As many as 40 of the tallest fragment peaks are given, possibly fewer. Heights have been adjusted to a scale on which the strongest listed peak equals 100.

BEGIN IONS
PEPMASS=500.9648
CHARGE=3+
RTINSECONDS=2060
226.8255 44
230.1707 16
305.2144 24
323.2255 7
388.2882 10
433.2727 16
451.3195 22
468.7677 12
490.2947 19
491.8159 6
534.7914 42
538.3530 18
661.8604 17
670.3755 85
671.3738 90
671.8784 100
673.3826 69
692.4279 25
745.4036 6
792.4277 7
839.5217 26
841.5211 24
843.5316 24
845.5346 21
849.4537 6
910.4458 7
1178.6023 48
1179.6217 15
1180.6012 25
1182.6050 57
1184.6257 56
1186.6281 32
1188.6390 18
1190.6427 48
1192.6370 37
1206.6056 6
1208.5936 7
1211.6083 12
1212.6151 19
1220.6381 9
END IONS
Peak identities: 305.2144 = tag ion | 433.2727 = b1 | 451.3195 = y1 | 490.2947 = b2 | 538.3530 = y2 | 692.4279 = y4 | 792.4277 = b4-NH3 | 849.4537 = b5-NH3
Best match: [TMTpro]-QGYRGPSK[TMTpro]
ID confidence: 90%
Modified residues: a TMTpro tag on the N-terminus and a TMTpro tag on K8 | Elemental formula: C54[13C]14H111N15[15N]4O18 | Precursor error: +1.3 ppm | Matched intensity: 12% | Cleavages seen: 5 of 7 | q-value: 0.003 | Protein: Penicillin-binding protein 1A (mrcA, Q6MRC8) | Position in protein: 319-326 | Taxon: Bdellovibrio bacteriovorus

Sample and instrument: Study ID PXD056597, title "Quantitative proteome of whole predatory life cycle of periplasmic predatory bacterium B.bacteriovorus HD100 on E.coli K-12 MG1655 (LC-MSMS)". The sample analysed here came from Bdellovibrio bacteriovorus HD100. Experimental condition: strain: HD100 and K-12 MG1655; material: cell pellet; genotype: wild type; medium: Ca/HEPES buffer. Cleaved with trypsin. Instrument for these spectra: Orbitrap Fusion Lumos.